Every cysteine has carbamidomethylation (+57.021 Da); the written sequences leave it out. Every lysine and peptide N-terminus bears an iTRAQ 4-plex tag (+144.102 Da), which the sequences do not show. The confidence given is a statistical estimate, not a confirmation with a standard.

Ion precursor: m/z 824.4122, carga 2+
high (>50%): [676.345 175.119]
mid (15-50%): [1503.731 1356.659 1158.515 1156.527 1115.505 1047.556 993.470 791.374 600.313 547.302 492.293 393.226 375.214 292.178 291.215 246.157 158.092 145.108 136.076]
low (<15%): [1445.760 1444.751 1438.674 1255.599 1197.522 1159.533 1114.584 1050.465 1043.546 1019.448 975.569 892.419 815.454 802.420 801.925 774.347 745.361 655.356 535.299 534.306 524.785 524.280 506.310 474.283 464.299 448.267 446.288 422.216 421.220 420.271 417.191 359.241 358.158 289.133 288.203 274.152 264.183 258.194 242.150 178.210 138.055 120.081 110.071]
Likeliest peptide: FTVYTTN[Deamidated]ELQMR
Conf.: 99%
Chemical formula: C70[13C]3H114N17[15N]O23S
Calculated mass: 1646.8096 Da
Precursor mass error: +0.2 ppm
Share of listed intensity explained: 59%
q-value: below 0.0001
Source protein: Sperm acrosome membrane-associated protein 1 (Spaca1, Q9DA48)
Protein positions: 207-218
Residues the ladder does not order: L9-M11
Fragment matches:
* 120.081 = Imm-F
* 136.076 = Imm-Y
* 145.108 = intact tag
* 158.092 = y1-NH3
* 175.119 = y1
* 242.150 = int. LQ
* 264.183 = a1
* 289.133 = y2-NH3
* 292.178 = b1
* 358.158 = int. N[Deamidated]EL
* 375.214 = b2-H2O
* 393.226 = b2
* 417.191 = y3-NH3
* 464.299 = a3
* 474.283 = b3-H2O
* 492.293 = b3
* 547.302 = y4
* 655.356 = b4
* 676.345 = y5
* 774.347 = y6-NH3
* 791.374 = y6
* 892.419 = y7
* 993.470 = y8
* 1156.527 = y9
* 1255.599 = y10
* 1356.659 = y11

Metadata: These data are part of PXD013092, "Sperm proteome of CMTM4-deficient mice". Source organism: Mus musculus. Sample conditions: material: sperm; itraq mix: Cmtm4 knockout and wild type. Peptides were produced with trypsin as the protease. Instrument of acquisition: Q Exactive.